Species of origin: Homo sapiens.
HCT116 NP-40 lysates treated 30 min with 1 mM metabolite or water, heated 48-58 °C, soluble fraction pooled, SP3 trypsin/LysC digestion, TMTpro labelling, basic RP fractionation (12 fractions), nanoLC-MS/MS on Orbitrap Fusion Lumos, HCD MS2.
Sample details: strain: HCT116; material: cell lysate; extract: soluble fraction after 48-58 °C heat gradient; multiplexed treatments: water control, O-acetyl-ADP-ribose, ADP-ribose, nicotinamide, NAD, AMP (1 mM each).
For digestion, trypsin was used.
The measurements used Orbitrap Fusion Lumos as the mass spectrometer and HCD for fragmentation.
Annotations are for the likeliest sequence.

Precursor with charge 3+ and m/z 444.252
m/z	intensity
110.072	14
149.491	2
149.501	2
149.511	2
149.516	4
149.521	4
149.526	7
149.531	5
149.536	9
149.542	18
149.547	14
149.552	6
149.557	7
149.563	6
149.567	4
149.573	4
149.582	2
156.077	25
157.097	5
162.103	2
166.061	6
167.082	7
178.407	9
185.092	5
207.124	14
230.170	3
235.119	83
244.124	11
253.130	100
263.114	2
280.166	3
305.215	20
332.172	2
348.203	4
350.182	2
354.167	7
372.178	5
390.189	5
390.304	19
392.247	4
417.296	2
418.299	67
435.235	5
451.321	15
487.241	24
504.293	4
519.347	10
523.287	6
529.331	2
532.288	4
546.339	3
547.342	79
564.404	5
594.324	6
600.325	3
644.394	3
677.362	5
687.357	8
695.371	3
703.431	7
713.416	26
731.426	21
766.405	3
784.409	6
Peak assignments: 110.072 [imm(H)] | 156.077 [y1] | 157.097 [int(PS-28)] | 167.082 [int(PS-18)] | 185.092 [int(PS)] | 235.119 [y2-18] | 244.124 [y4^2] | 253.130 [y2] | 305.215 [tag ion] | 332.172 [int(PHP)] | 348.203 [int(LPH)] | 372.178 [y3-18] | 390.189 [y3] | 390.304 [a1] | 418.299 [b1] | 435.235 [int(SLPH)] | 487.241 [y4] | 519.347 [a2] | 529.331 [b2-18] | 532.288 [int(PSLPH)] | 547.342 [b2] | 600.325 [y5] | 644.394 [b3] | 687.357 [y6] | 703.431 [a4] | 713.416 [b4-18] | 731.426 [b4] | 766.405 [y7-18] | 784.409 [y7]
Candidate: [TMTpro]-LEPSLPHPH [0.99]
Modifications: a TMTpro tag on the N-terminus; Calculated monoisotopic mass: 1329.7366 Da; Bonds covered: 8 of 8; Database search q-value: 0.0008; Taxon: Homo sapiens; Cleavage: one end was not made by the enzyme